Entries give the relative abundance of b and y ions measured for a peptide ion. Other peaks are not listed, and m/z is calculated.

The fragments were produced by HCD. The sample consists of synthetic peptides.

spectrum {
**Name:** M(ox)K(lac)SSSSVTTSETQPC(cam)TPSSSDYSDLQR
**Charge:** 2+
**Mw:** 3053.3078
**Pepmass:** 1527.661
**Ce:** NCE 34
(175.119, 30) y1
(348.159, 92) b2
(416.262, 85) y3
(435.191, 42) b3
(522.223, 15) b4
(618.321, 29) y5
(781.384, 53) y6
(983.443, 14) y8
(1254.560, 100) y11
(1355.607, 18) y12
}

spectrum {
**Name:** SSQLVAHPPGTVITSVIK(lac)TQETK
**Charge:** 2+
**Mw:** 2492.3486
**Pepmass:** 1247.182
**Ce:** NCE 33
(147.113, 12) y1
(248.160, 23) y2
(303.130, 35) b3
(416.214, 50) b4
(515.282, 29) b5
(586.320, 52) b6
(606.309, 25) y5
(644.356, 13) b13²⁺
(723.378, 75) b7
(738.396, 12) b15²⁺
(806.425, 30) y6
(885.996, 77) y16²⁺
(919.509, 16) y7
(1075.553, 17) b11
(1673.932, 25) y15
(1687.938, 22) b17
(1770.985, 100) y16
}

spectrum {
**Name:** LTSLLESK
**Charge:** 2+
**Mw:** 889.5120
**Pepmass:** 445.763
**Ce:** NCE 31
(147.113, 10) y1
(215.139, 21) b2
(234.145, 37) y2
(302.171, 4) b3
(363.187, 19) y3
(389.221, 1) y7²⁺
(415.255, 2) b4
(476.271, 15) y4
(528.339, 1) b5
(589.356, 13) y5
(676.388, 100) y6
(777.435, 49) y7
}

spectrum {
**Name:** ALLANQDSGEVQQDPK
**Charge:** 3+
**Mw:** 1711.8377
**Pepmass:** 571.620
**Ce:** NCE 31
(147.113, 41) y1
(185.128, 37) b2
(244.129, 5) y4²⁺
(244.166, 100) y2
(298.213, 19) b3
(308.158, 1) y5²⁺
(357.693, 6) y6²⁺
(359.193, 16) y3
(369.250, 10) b4
(487.251, 14) y4
(494.241, 1) y9²⁺
(615.310, 18) y5
(708.323, 5) y13²⁺
(714.378, 15) y6
(726.378, 5) b7
(843.421, 8) y7
(900.442, 17) y8
(987.474, 5) y9
(999.474, 21) b10
(1102.501, 5) y10
}

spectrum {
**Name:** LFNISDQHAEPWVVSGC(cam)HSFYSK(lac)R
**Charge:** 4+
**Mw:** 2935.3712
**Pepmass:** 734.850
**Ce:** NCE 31
(175.119, 100) y1
(261.160, 92) b2
(375.203, 57) b3
(434.196, 7) y10³⁺
(462.267, 22) y3
(498.749, 21) y7²⁺
(562.268, 8) y13³⁺
(578.764, 1) y8²⁺
(594.619, 2) y14³⁺
(607.275, 9) y9²⁺
(625.330, 44) y4
(650.791, 5) y10²⁺
(700.325, 1) y11²⁺
(719.841, 1) b12²⁺
(722.334, 1) b19³⁺
(769.375, 6) b13²⁺
(772.399, 37) y5
(818.404, 2) b7
(859.431, 39) y6
(862.426, 4) b15²⁺
(890.936, 2) b16²⁺
(955.463, 11) b8
(955.946, 5) y15²⁺
(970.952, 21) b17²⁺
(996.490, 24) y7
(1026.500, 7) b9
(1155.543, 15) b10
(1213.542, 12) y9
(1238.063, 2) b21²⁺
}

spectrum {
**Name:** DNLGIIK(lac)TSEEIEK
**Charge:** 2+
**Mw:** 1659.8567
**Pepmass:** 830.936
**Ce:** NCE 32
(147.113, 25) y1
(230.077, 100) b2
(276.155, 11) y2
(343.161, 39) b3
(389.239, 14) y3
(400.183, 64) b4
(513.267, 16) b5
(518.282, 31) y4
(626.351, 8) b6
(734.357, 19) y6
(826.467, 3) b7
(835.404, 31) y7
(1035.520, 24) y8
(1148.604, 27) y9
(1261.689, 5) y10
(1318.710, 7) y11
(1431.794, 1) y12
}

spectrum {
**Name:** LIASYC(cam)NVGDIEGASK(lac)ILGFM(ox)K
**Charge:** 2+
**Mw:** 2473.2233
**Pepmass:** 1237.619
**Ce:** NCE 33
(147.113, 21) y1
(227.175, 58) b2
(294.148, 37) y2
(298.213, 19) b3
(385.245, 28) b4
(441.217, 17) y3
(498.238, 100) y4
(611.322, 82) y5
(724.406, 33) y6
(924.522, 10) y7
(978.471, 17) b9
(1011.554, 25) y8
(1082.591, 6) y9
(1139.613, 41) y10
(1268.656, 37) y11
(1381.740, 19) y12
(1496.766, 11) y13
(1553.788, 59) y14
}

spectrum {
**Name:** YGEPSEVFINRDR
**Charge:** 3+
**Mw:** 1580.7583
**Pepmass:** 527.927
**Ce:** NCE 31
(175.119, 23) y1
(221.092, 32) b2
(290.146, 1) y2
(337.191, 6) y5²⁺
(350.135, 4) b3
(410.725, 2) y6²⁺
(446.247, 1) y3
(460.259, 6) y7²⁺
(524.780, 8) y8²⁺
(568.296, 19) y9²⁺
(616.823, 100) y10²⁺
(681.344, 8) y11²⁺
(709.855, 43) y12²⁺
(762.330, 2) b7
(820.442, 1) y6
(919.511, 1) y7
}

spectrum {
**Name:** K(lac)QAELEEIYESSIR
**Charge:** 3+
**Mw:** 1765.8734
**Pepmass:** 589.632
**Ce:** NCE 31
(175.119, 27) y1
(188.121, 1) y3²⁺
(288.203, 8) y2
(296.158, 1) y5²⁺
(329.182, 24) b2
(375.235, 10) y3
(377.690, 2) y6²⁺
(386.198, 1) b6²⁺
(400.219, 10) b3
(450.719, 1) b7²⁺
(462.267, 53) y4
(498.753, 1) y8²⁺
(507.261, 3) b8²⁺
(529.262, 22) b4
(563.275, 5) y9²⁺
(588.793, 1) b9²⁺
(591.310, 59) y5
(642.346, 18) b5
(653.314, 1) b10²⁺
(719.857, 3) y12²⁺
(740.346, 1) b12²⁺
(754.373, 100) y6
(771.388, 14) b6
(867.457, 5) y7
(900.431, 35) b7
(996.500, 13) y8
(1013.515, 6) b8
(1125.542, 1) y9
(1176.578, 1) b9
(1367.669, 1) y11
}

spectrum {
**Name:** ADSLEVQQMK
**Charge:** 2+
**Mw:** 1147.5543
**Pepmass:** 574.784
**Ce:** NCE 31
(147.113, 33) y1
(187.071, 35) b2
(274.103, 37) b3
(278.153, 16) y2
(317.173, 3) y5²⁺
(387.187, 2) b4
(406.212, 15) y3
(438.236, 3) y7²⁺
(534.270, 34) y4
(633.339, 65) y5
(743.357, 1) b7
(762.381, 100) y6
(875.466, 18) y7
(962.498, 27) y8
(1077.525, 2) y9
}

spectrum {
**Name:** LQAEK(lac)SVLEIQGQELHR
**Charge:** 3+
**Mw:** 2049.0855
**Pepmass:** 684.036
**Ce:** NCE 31
(175.119, 79) y1
(242.150, 100) b2
(312.178, 17) y2
(313.187, 27) b3
(365.193, 7) b6²⁺
(425.262, 22) y3
(434.225, 7) y7²⁺
(442.230, 8) b4
(490.767, 12) y8²⁺
(554.305, 18) y4
(555.289, 18) y9²⁺
(592.332, 4) b10²⁺
(611.831, 5) y10²⁺
(642.346, 1) b5
(656.361, 1) b11²⁺
(661.365, 6) y11²⁺
(682.363, 14) y5
(704.881, 6) y12²⁺
(729.378, 12) b6
(739.385, 79) y6
(804.939, 26) y13²⁺
(828.446, 3) b7
(867.443, 58) y7
(869.460, 20) y14²⁺
(869.965, 7) b15²⁺
(904.979, 32) y15²⁺
(980.527, 43) y8
(1070.573, 7) b9
(1109.570, 29) y9
(1222.654, 35) y10
(1321.722, 8) y11
(1408.754, 8) y12
}

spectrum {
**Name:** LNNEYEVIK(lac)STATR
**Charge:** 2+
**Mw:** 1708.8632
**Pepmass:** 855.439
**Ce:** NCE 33
(175.119, 80) y1
(228.134, 56) b2
(342.177, 19) b3
(347.204, 14) y3
(448.251, 19) y4
(471.220, 18) b4
(535.283, 59) y5
(735.400, 71) y6
(848.484, 92) y7
(947.552, 92) y8
(1076.595, 94) y9
(1239.658, 100) y10
(1368.701, 26) y11
(1482.743, 25) y12
}

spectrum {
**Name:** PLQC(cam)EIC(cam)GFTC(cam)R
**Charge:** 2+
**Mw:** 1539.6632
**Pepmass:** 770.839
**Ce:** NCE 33
(175.119, 36) y1
(211.144, 31) b2
(335.150, 4) y2
(339.203, 22) b3
(436.197, 11) y3
(499.233, 7) b4
(583.266, 5) y4
(628.276, 11) b5
(640.287, 27) y5
(800.318, 66) y6
(913.402, 36) y7
(1042.444, 34) y8
(1202.475, 100) y9
(1330.534, 44) y10
(1443.618, 16) y11
}

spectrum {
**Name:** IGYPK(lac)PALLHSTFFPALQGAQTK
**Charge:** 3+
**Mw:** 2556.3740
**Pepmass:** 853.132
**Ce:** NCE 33
(147.113, 6) y1
(171.113, 14) b2
(248.160, 11) y2
(334.176, 7) b3
(376.219, 7) y3
(431.229, 2) b4
(447.256, 6) y4
(457.259, 10) y9²⁺
(504.278, 26) y5
(530.793, 3) y10²⁺
(631.345, 5) b5
(632.336, 14) y6
(745.420, 15) y7
(766.896, 9) y14²⁺
(799.435, 2) b7
(816.457, 10) y8
(823.438, 4) y15²⁺
(906.988, 1) b16²⁺
(912.519, 2) b8
(913.510, 100) y9
(915.499, 13) y17²⁺
(964.025, 46) y18²⁺
(1056.070, 2) b19²⁺
(1060.579, 32) y10
(1064.083, 7) y19²⁺
(1112.610, 25) y20²⁺
(1207.647, 15) y11
(1222.652, 5) y22²⁺
(1308.695, 14) y12
(1395.727, 30) y13
(1497.810, 1) b13
(1532.786, 20) y14
(1644.878, 1) b14
(1645.870, 6) y15
(1758.954, 1) y16
(1927.044, 6) y18
}